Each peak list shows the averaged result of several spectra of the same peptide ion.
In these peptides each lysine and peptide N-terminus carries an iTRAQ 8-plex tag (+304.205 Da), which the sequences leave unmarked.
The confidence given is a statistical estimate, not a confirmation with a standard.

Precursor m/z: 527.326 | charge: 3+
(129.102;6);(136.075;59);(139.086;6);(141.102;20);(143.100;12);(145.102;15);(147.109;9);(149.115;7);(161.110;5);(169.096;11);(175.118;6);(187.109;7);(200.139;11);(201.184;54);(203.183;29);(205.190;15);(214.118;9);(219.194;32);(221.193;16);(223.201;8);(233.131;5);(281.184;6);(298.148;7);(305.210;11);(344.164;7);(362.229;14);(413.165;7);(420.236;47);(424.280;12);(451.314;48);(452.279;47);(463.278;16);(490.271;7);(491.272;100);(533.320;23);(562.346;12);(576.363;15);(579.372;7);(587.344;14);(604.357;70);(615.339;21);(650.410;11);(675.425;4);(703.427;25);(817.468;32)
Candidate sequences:
1. GEIVNIAQK - very high
Elemental formula: C56[13C]14H122N18[15N]2O20; Matched intensity: 40%
Interpreted peaks:
451.314	y1
579.372	y2
650.410	y3
362.229	b1
491.272	b2
604.357	b3
703.427	b4
817.468	b5
562.346	y2-NH3
463.278	a2
576.363	a3
675.425	a4
305.210	cleaved tag

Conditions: The sample originates from Arabidopsis thaliana. Which fragmentation method? HCD.